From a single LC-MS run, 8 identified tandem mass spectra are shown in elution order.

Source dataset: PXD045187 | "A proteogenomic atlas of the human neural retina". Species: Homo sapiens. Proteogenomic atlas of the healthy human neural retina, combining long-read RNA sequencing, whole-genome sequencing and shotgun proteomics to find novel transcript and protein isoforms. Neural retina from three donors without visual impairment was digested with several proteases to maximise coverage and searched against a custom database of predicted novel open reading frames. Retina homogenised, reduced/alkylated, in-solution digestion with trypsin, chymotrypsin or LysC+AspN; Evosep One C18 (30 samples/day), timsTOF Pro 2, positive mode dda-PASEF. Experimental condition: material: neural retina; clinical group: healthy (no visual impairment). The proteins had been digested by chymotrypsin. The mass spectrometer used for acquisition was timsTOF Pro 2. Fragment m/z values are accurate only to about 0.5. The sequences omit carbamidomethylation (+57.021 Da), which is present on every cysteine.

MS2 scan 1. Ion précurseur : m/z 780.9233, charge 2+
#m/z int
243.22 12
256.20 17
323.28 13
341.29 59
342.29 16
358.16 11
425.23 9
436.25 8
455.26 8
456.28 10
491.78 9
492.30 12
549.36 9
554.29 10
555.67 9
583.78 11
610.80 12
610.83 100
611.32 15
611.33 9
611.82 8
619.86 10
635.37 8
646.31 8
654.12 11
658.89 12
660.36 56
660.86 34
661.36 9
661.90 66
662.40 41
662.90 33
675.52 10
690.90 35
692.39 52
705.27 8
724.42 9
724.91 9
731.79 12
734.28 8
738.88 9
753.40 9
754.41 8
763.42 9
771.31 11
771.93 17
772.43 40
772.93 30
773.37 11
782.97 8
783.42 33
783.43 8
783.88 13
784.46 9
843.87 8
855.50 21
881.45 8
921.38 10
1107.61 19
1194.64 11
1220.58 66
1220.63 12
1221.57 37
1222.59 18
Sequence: IKVPQNQNGKSKGY
Certainty: 99%
PTMs: none | Chemical formula: C68H113N21O21 | Calculated mass: 1559.8420 Da | Precursor neutral mass: 1559.832 Da
Assigned peaks:
- b3-H2O, 323.28
- b3, 341.29
- y4-H2O, 436.25
- b5-NH3, 549.36
- y11^2, 610.83
- y12^2, 660.36
- b12^2, 661.90
- b6-H2O, 662.40
- y13^2, 724.42
- y7, 753.40
- precursor-H2O^2, 771.93
- y8, 881.45
- b10, 1107.61
- b11, 1194.64
- y11, 1220.58

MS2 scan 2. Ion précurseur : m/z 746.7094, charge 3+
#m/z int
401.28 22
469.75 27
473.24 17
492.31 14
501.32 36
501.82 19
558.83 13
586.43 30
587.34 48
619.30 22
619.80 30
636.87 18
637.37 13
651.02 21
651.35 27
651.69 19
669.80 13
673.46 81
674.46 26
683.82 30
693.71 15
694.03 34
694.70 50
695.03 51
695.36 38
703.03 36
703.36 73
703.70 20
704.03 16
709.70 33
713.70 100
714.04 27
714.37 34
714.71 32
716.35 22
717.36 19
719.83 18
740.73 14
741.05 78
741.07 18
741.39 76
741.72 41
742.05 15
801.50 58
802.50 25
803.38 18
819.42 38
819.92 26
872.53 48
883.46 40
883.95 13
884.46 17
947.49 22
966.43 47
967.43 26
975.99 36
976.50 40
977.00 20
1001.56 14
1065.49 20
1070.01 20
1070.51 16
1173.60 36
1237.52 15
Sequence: VGMGQKDSYVGDEAQSKRGIL
Certainty: 90%
PTMs: none | Chemical formula: C94H156N28O33S | Calculated mass: 2237.1110 Da | Precursor neutral mass: 2237.106 Da
Assigned peaks:
- y7^2, 401.28
- b5, 473.24
- y9^2, 501.32
- y10^2, 558.83
- y5, 586.43
- y11^2, 587.34
- b12^2, 619.30
- y12^2, 636.87
- y18^3, 651.35
- y6, 673.46
- y6 M+1, 674.46
- b13^2, 683.82
- y19^3, 695.03
- b20^3, 703.36
- y20^3, 713.70
- b7, 716.35
- precursor-H2O^3, 741.05
- y7, 801.50
- y7 M+1, 802.50
- y15^2, 819.42
- y8, 872.53
- y16^2, 883.46
- y17^2, 947.49
- b9, 966.43
- b9 M+1, 967.43
- y18^2, 976.50
- y9, 1001.56
- b10, 1065.49
- y20^2, 1070.01
- y11, 1173.60
- b12, 1237.52

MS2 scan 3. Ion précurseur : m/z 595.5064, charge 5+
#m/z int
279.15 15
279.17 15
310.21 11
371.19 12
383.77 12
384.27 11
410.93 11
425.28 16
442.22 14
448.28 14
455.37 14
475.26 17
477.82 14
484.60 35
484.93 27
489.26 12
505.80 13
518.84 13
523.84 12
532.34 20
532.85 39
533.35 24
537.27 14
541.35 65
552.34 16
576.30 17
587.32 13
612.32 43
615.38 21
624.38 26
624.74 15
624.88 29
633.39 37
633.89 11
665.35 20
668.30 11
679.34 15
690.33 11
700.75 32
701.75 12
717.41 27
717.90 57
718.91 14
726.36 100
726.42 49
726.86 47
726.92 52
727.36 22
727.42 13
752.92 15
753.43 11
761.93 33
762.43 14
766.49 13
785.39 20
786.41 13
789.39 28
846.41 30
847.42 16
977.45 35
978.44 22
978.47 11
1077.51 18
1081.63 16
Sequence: QGGAKRVIISAPSADAPMFVMGVNHEKY
Certainty: 90%
PTMs: none | Chemical formula: C131H209N37O38S2 | Calculated mass: 2972.5001 Da | Precursor neutral mass: 2972.496 Da
Assigned peaks:
- y2, 310.21
- b5-NH3, 425.28
- b5, 442.22
- b10^2, 505.80
- b11^2, 541.35
- y4, 576.30
- y10^2, 612.32
- b13^2 or b19^3, 633.39
- b7-H2O, 679.34
- y5, 690.33
- b15^2, 726.36
- b16^2, 761.93
- y6, 789.39
- y7, 846.41
- y7 M+1, 847.42
- y8, 977.45
- y8 M+1, 978.44
- b11, 1081.63

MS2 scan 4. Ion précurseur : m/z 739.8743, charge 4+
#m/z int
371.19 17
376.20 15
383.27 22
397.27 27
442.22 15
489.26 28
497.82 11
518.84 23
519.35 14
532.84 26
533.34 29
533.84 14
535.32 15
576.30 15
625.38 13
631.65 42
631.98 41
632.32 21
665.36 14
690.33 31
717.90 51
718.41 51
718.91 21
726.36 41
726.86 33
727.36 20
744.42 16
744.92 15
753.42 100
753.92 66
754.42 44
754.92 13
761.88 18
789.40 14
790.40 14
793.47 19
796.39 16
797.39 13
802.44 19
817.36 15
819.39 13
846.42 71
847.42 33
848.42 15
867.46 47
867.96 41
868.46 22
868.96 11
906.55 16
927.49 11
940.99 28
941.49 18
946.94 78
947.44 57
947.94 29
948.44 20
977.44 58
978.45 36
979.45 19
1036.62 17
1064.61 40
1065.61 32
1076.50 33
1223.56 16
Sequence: [Gln->pyro-Glu]-QGGAKRVIISAPSADAPMFVMGVNHEKY
Certainty: 99%
PTMs: cyclisation to pyroglutamate on the N-terminus | Chemical formula: C131H206N36O38S2 | Calculated mass: 2955.4735 Da | Precursor neutral mass: 2955.468 Da
Assigned peaks:
- b8^2 or a5, 397.27
- y8^2, 489.26
- b11^2, 532.84
- y4, 576.30
- y17^3, 631.65
- y5, 690.33
- b15^2, 717.90
- y12^2, 726.36
- b16-H2O^2, 744.42
- b16^2, 753.42
- y13^2, 761.88
- y6, 789.40
- b8, 793.47
- y14^2, 819.39
- y7, 846.42
- y7 M+1, 847.42
- b18^2, 867.46
- b9, 906.55
- b19^2, 940.99
- y17^2, 946.94
- y8, 977.44
- y8 M+1, 978.45
- a11, 1036.62
- b11, 1064.61
- b11 M+1, 1065.61
- y9, 1076.50
- y10, 1223.56

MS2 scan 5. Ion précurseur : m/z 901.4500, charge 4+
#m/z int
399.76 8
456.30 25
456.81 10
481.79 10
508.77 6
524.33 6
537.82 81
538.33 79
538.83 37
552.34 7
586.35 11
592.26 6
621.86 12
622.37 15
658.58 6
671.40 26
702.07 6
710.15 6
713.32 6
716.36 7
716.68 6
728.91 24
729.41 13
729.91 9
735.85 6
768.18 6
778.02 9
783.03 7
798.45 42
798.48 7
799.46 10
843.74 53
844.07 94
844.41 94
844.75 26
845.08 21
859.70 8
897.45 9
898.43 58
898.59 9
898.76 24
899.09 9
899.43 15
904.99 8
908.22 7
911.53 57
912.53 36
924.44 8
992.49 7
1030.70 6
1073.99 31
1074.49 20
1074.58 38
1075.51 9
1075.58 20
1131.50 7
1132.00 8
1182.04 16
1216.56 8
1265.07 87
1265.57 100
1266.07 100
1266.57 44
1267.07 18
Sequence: SRAIAELGIYPAVDPLDSTSRIM[Oxidation]DPNIVGSEHY
Certainty: 90%
PTMs: oxidation on M23 | Chemical formula: C157H248N42O53S | Calculated mass: 3601.7723 Da | Precursor neutral mass: 3601.771 Da
Assigned peaks:
- b8^2, 399.76
- b9^2, 456.30
- b10^2, 537.82
- b11^2, 586.35
- y5, 592.26
- b12^2, 621.86
- b13^2, 671.40
- y19^3, 716.68
- b14^2, 728.91
- b8, 798.45
- y23^3, 844.07
- y24^3, 898.43
- b9 or y16^2, 911.53
- y19^2, 1073.99
- b10, 1074.58
- b10 M+1, 1075.51
- y20^2, 1131.50
- y22^2, 1216.56
- y23^2, 1265.57

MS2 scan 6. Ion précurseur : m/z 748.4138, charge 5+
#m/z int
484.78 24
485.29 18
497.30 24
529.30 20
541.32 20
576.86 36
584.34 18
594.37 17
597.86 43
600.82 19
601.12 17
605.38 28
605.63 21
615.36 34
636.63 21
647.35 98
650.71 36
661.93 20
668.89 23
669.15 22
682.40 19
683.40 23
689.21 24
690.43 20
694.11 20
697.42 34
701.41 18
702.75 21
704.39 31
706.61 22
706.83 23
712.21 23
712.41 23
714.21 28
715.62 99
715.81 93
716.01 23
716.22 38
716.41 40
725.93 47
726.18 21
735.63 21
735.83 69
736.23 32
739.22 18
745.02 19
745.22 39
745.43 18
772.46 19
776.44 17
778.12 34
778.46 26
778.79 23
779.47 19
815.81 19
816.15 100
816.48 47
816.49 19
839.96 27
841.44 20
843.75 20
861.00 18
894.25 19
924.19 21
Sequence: RDGRGALQNIIPASTGAAKAVGKVIPELNGKLTGM[Oxidation]AF
Certainty: 90%
PTMs: oxidation on M35 | Chemical formula: C163H277N49O49S | Calculated mass: 3737.0410 Da | Precursor neutral mass: 3737.033 Da
Assigned peaks:
- b4 or b9^2, 484.78
- b7, 725.93

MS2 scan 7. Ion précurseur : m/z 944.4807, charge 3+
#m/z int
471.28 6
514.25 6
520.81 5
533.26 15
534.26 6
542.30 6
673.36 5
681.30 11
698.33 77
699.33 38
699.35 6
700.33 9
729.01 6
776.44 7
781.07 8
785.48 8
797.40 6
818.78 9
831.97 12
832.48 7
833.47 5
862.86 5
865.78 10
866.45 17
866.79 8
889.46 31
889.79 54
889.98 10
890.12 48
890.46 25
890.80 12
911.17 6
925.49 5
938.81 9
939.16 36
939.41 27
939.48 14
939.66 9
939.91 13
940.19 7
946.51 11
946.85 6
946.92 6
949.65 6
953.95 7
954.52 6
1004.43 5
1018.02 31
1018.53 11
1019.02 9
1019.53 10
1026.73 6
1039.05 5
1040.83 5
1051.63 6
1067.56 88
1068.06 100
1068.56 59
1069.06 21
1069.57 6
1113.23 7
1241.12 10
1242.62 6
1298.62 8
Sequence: TEEPRIRNIIQQAIDAGEVPSYNAF
Certainty: 90%
PTMs: none | Chemical formula: C124H195N35O41 | Calculated mass: 2830.4250 Da | Precursor neutral mass: 2830.420 Da
Assigned peaks:
- y4, 514.25
- y6-NH3, 681.30
- y6, 698.33
- y6 M+1, 699.33
- y7, 797.40
- b14^2, 831.97
- b15^2, 889.46
- precursor-H2O^3, 938.81
- b18^2, 1018.02
- b19^2, 1068.06
- b22^2, 1241.12
- b23^2, 1298.62

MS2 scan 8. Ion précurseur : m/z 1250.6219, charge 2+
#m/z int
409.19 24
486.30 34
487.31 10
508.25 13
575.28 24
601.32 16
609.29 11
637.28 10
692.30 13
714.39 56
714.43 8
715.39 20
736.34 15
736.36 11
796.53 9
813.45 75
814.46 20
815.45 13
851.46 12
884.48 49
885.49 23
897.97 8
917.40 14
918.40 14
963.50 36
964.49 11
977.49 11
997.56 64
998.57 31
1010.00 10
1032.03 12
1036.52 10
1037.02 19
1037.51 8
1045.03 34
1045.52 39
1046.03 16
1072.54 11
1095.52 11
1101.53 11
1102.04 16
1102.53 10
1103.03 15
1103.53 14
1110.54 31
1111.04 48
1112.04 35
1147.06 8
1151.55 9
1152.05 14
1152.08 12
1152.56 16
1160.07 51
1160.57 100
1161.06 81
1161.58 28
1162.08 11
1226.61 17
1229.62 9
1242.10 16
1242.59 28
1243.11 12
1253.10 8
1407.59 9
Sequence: NSGKVDIVAINDPFIDLNYMVY
Certainty: 99%
PTMs: none | Chemical formula: C114H174N26O35S | Calculated mass: 2499.2356 Da | Precursor neutral mass: 2499.229 Da
Assigned peaks:
- b5, 486.30
- b5 M+1, 487.31
- y4, 575.28
- b6, 601.32
- b7, 714.39
- b8-NH3, 796.53
- b8, 813.45
- b8 M+1, 814.46
- b9, 884.48
- b9 M+1, 885.49
- y7, 917.40
- b18^2, 963.50
- b10, 997.56
- b10 M+1, 998.57
- b19^2, 1045.03
- b20^2, 1110.54
- b21^2, 1160.07
- b12, 1226.61